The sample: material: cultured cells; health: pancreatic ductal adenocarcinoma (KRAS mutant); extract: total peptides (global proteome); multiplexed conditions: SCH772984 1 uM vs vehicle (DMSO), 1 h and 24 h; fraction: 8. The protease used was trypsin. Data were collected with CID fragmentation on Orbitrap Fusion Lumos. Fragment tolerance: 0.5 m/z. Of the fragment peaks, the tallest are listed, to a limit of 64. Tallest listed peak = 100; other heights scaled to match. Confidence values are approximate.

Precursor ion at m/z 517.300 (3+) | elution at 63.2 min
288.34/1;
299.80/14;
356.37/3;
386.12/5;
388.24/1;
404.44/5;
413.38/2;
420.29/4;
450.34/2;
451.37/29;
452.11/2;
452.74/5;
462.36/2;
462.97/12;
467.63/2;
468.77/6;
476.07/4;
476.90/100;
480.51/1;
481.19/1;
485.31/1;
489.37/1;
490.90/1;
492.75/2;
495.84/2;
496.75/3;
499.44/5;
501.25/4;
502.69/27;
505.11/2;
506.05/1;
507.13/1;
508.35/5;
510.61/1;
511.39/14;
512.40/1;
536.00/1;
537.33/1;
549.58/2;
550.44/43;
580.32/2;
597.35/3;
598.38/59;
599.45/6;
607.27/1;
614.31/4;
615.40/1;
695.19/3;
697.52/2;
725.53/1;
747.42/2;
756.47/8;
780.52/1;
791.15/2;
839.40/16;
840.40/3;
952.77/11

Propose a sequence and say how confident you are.
1. (+304.21)-QYEGGIFK(+304.21)	0.90

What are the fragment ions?
476.90 → b6 2+
598.38 → y2
550.44 → b7 2+
451.37 → y1
839.40 → b5
511.39 → parent-H2O 3+
299.80 → y2 2+
952.77 → b6
599.45 → y2 M+1
420.29 → b5 2+
840.40 → b5 M+1
356.37 → y3 2+
697.52 → a3
413.38 → y5 2+

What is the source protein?
Uridine 5'-monophosphate synthase (UMPS, P11172), residues 325 to 332.